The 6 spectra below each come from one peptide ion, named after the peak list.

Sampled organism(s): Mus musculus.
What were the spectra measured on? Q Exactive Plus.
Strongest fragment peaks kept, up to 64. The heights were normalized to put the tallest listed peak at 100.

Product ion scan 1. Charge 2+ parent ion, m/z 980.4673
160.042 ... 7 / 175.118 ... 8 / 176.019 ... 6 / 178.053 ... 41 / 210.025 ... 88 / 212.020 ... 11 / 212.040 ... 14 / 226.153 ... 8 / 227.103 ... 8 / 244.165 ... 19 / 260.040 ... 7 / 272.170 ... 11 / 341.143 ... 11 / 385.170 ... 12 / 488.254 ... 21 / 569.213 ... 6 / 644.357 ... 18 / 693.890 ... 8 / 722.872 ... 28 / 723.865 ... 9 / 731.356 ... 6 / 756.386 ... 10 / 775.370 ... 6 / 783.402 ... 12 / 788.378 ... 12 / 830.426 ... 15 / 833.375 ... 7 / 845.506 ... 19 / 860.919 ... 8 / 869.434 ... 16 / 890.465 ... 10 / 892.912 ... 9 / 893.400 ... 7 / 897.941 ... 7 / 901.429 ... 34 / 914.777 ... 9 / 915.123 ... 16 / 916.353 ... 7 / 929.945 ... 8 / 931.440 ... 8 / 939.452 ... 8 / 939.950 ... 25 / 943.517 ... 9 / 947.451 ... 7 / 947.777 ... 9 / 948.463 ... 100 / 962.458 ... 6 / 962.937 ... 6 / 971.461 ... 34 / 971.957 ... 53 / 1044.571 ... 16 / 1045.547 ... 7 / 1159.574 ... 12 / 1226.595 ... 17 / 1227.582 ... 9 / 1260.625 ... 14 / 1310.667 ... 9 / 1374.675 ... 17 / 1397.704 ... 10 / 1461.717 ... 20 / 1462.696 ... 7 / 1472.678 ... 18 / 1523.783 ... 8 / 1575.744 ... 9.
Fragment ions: 244.165 -> y2 | 488.254 -> y4 | 644.357 -> y5 | 830.426 -> y6 | 943.517 -> y7 | 1044.571 -> y8 | 1159.574 -> y9 | 1260.625 -> y10 | 1374.675 -> y11 | 1461.717 -> y12 | 731.356 -> y12^2 | 1575.744 -> y13 | 788.378 -> y13^2 | 901.429 -> y15^2 | 929.945 -> y16^2 | 385.170 -> b4 | 916.353 -> b9 | 1472.678 -> b13 | 226.153 -> y2-H2O | 1310.667 -> y11-CH4SO | 1397.704 -> y12-CH4SO | 756.386 -> y13-CH4SO^2 | 869.434 -> y15-CH4SO^2 | 892.912 -> y15-NH3^2 | 897.941 -> y16-CH4SO^2 | 569.213 -> b6-NH3 | 948.463 -> precursor-CH4SO^2 | 971.461 -> precursor-H2O^2 | 971.957 -> precursor-NH3^2 | 341.143 -> int PEN | 893.400 -> y15-NH3^2+i | 1462.696 -> y12+i
Sequence: TGPENSNTDTLWRPM[Oxidation]PK
Estimated probability: 0.99
Mods: oxidation on M15
Formula: C83H130N24O29S
Calculated monoisotopic mass: 1958.9156 Da
Share of listed intensity explained: 55%

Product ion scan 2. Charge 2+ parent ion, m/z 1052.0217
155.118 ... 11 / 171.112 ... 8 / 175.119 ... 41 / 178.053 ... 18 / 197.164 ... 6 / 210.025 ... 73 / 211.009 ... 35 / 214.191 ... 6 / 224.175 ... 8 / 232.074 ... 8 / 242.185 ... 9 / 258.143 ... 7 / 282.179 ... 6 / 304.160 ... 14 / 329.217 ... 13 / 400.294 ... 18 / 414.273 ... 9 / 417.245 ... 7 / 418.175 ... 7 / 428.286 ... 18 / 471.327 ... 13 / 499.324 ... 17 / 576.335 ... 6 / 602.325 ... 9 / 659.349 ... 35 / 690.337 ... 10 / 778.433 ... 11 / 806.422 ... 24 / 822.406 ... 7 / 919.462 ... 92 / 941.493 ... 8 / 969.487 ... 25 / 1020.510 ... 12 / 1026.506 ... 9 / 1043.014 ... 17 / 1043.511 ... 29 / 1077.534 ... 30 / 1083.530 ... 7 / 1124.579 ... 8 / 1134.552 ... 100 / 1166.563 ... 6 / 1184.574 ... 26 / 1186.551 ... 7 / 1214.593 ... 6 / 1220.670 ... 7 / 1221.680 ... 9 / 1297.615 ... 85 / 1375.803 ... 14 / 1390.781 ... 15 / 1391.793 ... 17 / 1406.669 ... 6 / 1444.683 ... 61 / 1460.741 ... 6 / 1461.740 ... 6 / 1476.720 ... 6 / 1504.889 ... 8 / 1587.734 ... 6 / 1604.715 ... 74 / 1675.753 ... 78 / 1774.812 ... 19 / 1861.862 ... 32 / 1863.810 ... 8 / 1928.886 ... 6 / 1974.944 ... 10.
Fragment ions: 175.119 -> y1 | 304.160 -> y2 | 417.245 -> y3 | 602.325 -> y5 | 822.406 -> y7 | 919.462 -> y8 | 1020.510 -> y9 | 1077.534 -> y10 | 1134.552 -> y11 | 1297.615 -> y12 | 1604.715 -> y14 | 1675.753 -> y15 | 1774.812 -> y16 | 1861.862 -> y17 | 1974.944 -> y18 | 242.185 -> b2 | 329.217 -> b3 | 428.286 -> b4 | 499.324 -> b5 | 659.349 -> b6 | 806.422 -> b7 | 969.487 -> b8 | 1026.506 -> b9 | 1083.530 -> b10 | 1184.574 -> b11 | 1444.683 -> b13 | 224.175 -> b2-H2O | 1166.563 -> b11-H2O | 214.191 -> a2 | 400.294 -> a4 | 471.327 -> a5 | 778.433 -> a7 | 941.493 -> a8 | 1043.014 -> precursor-H2O^2 | 1043.511 -> precursor-NH3^2 | 171.112 -> int VA | 232.074 -> int AC[Carbamidomethyl] | 258.143 -> int SVA | 418.175 -> int SVAC[Carbamidomethyl]
Sequence: KLSVAC[Carbamidomethyl]FYGGTPYGGQIER
Estimated probability: 0.99
Mods: carbamidomethylation on C6
Formula: C94H143N25O28S
Calculated monoisotopic mass: 2102.0255 Da
Share of listed intensity explained: 76%

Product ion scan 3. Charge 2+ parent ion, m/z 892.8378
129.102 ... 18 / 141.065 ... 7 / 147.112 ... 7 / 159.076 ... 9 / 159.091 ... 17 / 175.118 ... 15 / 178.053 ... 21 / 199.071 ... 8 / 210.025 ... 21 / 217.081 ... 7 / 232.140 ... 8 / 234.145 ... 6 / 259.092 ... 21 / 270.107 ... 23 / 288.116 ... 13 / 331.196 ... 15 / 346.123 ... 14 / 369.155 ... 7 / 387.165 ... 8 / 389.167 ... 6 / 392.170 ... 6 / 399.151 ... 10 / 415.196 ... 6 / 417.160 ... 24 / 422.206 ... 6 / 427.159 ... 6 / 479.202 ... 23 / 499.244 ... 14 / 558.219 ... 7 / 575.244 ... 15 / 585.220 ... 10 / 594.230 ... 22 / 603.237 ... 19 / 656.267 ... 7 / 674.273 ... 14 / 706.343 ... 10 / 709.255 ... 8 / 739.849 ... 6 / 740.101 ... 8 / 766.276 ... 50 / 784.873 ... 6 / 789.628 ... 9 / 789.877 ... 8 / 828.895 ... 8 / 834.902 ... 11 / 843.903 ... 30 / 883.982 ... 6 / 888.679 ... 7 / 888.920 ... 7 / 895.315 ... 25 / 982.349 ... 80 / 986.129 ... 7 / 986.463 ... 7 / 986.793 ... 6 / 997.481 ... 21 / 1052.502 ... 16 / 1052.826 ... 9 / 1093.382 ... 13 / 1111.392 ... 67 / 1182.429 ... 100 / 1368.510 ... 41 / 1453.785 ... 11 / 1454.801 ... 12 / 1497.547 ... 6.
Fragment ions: 175.118 -> y1 | 232.140 -> y2 | 392.170 -> y3 | 479.202 -> y4 | 594.230 -> y5 | 709.255 -> y6 | 766.276 -> y7 | 895.315 -> y8 | 982.349 -> y9 | 1111.392 -> y10 | 1182.429 -> y11 | 1368.510 -> y12 | 1497.547 -> y13 | 159.076 -> b2 | 288.116 -> b3 | 417.160 -> b4 | 603.237 -> b5 | 674.273 -> b6 | 1093.382 -> y10-H2O | 141.065 -> b2-H2O | 270.107 -> b3-H2O | 399.151 -> b4-H2O | 656.267 -> b6-H2O | 389.167 -> a4 | 575.244 -> a5 | 199.071 -> int SE-H2O | 217.081 -> int SE | 259.092 -> int EE | 346.123 -> int SEE | 369.155 -> int EWA-H2O | 387.165 -> int EWA | 159.091 -> imm(W)
Sequence: ASEEWAESEGDDSC[Carbamidomethyl]GR
Estimated probability: 0.99
Mods: carbamidomethylation on C14
Formula: C69H101N21O33S
Calculated monoisotopic mass: 1783.6591 Da
Share of listed intensity explained: 67%

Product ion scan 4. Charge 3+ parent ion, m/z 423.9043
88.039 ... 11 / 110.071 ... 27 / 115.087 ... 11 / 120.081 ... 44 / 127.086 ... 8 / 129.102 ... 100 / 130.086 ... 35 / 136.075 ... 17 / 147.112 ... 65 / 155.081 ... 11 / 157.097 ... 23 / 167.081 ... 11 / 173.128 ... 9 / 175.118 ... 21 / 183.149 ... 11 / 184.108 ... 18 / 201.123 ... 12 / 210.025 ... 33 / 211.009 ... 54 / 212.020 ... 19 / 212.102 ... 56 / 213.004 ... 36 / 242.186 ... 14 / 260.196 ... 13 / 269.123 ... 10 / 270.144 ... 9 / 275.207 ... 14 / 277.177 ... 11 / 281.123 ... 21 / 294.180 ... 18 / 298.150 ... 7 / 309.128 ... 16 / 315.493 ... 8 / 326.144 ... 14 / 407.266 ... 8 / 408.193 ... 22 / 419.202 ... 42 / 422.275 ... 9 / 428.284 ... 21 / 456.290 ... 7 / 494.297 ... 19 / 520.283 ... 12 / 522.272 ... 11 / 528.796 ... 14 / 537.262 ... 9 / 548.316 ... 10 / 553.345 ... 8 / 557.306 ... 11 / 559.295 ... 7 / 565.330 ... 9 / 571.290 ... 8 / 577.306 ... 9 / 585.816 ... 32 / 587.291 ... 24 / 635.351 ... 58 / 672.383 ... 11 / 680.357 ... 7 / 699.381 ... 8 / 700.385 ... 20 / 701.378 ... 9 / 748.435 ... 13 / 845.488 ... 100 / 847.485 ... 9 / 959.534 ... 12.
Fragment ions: 147.112 -> y1 | 275.207 -> y2 | 548.316 -> y4 | 748.435 -> y6 | 845.488 -> y7 | 959.534 -> y8 | 528.796 -> y9^2 | 557.306 -> y10^2 | 585.816 -> y11^2 | 157.097 -> b2 | 635.351 -> b7 | 130.086 -> y1-NH3 | 520.283 -> y9-NH3^2 | 577.306 -> y11-NH3^2 | 129.102 -> a2 | 127.086 -> int GP-CO | 155.081 -> int GP | 173.128 -> int LS-CO | 184.108 -> int PN-CO | 201.123 -> int LS | 212.102 -> int PN | 242.186 -> int LK | 269.123 -> int GPN | 326.144 -> int GGPN | 571.290 -> int PLSC[Carbamidomethyl]L | 699.381 -> int PLSC[Carbamidomethyl]LK
Sequence: VGGPNPLSC[Carbamidomethyl]LKK
Estimated probability: 0.99
Mods: carbamidomethylation on C9
Formula: C55H96N16O16S
Calculated monoisotopic mass: 1268.6911 Da
Share of listed intensity explained: 51%

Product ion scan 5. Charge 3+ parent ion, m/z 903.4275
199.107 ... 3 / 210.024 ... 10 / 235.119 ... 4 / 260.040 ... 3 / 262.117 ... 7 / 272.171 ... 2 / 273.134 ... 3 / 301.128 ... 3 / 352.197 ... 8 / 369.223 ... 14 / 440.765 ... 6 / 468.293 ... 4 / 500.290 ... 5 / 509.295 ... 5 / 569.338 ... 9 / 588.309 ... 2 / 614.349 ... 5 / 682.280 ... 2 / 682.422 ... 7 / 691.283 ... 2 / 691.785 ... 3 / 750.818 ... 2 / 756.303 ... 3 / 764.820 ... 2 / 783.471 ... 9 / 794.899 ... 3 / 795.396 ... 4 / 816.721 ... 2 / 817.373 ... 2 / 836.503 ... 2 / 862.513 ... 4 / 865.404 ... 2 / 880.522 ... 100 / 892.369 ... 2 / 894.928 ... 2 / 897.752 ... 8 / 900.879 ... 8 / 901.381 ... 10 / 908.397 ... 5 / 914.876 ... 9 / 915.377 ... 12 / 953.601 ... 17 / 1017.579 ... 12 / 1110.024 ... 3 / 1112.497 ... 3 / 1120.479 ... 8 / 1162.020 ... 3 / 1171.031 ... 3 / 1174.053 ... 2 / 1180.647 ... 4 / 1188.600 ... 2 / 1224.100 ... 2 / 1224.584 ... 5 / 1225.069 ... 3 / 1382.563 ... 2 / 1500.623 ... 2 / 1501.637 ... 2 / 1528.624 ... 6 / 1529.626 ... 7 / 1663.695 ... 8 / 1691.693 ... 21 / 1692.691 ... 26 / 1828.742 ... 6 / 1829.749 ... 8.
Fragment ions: 272.171 -> y2 | 369.223 -> y3 | 468.293 -> y4 | 569.338 -> y5 | 682.422 -> y6 | 783.471 -> y7 | 880.522 -> y8 | 440.765 -> y8^2 | 1017.579 -> y9 | 509.295 -> y9^2 | 1180.647 -> y10 | 794.899 -> y13^2 | 262.117 -> b2 | 908.397 -> b7 | 1120.479 -> b9 | 691.283 -> b11^2 | 1528.624 -> b12 | 764.820 -> b12^2 | 1691.693 -> b13 | 1828.742 -> b14 | 914.876 -> b14^2 | 352.197 -> y3-NH3 | 862.513 -> y8-H2O | 500.290 -> y9-H2O^2 | 682.280 -> b11-H2O^2 | 756.303 -> b12-NH3^2 | 1162.020 -> b19-NH3^2 | 1500.623 -> a12 | 1663.695 -> a13 | 897.752 -> precursor-NH3^3 | 199.107 -> int PT | 235.119 -> int HP | 273.134 -> int YH-CO | 301.128 -> int YH | 691.785 -> b11^2+i | 795.396 -> y13^2+i | 915.377 -> b14^2+i | 1501.637 -> a12+i | 1529.626 -> b12+i | 1692.691 -> b13+i | 1829.749 -> b14+i
Sequence: FNTQC[Carbamidomethyl]TRPDC[Carbamidomethyl]TFYHPTITVPPR
Estimated probability: 0.99
Mods: carbamidomethylation on C5 and carbamidomethylation on C10
Formula: C119H178N34O35S2
Calculated monoisotopic mass: 2707.2635 Da
Share of listed intensity explained: 80%

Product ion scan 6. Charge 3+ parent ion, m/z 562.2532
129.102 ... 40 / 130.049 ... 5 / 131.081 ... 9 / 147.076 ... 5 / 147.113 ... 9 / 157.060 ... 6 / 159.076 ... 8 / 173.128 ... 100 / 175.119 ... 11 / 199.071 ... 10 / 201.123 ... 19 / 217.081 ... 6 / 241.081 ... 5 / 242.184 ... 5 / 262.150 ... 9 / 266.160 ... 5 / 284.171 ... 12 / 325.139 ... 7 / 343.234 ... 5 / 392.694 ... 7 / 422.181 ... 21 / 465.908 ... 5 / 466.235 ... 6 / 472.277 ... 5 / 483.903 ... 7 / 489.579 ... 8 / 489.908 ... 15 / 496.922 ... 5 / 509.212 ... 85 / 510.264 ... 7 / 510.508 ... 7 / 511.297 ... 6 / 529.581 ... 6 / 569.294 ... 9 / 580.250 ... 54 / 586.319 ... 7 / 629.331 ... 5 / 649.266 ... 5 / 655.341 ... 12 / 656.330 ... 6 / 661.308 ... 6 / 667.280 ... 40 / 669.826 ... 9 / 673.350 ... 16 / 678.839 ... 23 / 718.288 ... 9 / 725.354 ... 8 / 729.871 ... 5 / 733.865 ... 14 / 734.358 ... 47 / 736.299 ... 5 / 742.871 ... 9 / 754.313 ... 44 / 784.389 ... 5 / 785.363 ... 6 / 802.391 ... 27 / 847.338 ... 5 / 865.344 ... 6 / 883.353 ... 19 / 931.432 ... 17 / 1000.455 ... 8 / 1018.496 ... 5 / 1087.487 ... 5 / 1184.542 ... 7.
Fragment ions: 175.119 -> y1 | 262.150 -> y2 | 422.181 -> y3 | 509.212 -> y4 | 580.250 -> y5 | 667.280 -> y6 | 754.313 -> y7 | 883.353 -> y8 | 242.184 -> b2 | 343.234 -> b3 | 472.277 -> b4 | 586.319 -> b5 | 673.350 -> b6 | 802.391 -> b7 | 931.432 -> b8 | 649.266 -> y6-H2O | 325.139 -> y6-H2O^2 | 736.299 -> y7-H2O | 865.344 -> y8-H2O | 569.294 -> b5-NH3 | 655.341 -> b6-H2O | 656.330 -> b6-NH3 | 784.389 -> b7-H2O | 785.363 -> b7-NH3 | 392.694 -> b7-H2O^2 | 1000.455 -> b9-H2O | 1087.487 -> b10-H2O | 131.081 -> int SA-CO | 159.076 -> int SA | 199.071 -> int SE-H2O | 217.081 -> int SE
Sequence: KLTENSEESSASC[Carbamidomethyl]SR
Estimated probability: 0.99
Mods: carbamidomethylation on C13
Formula: C64H109N21O30S
Calculated monoisotopic mass: 1683.7370 Da
Share of listed intensity explained: 53%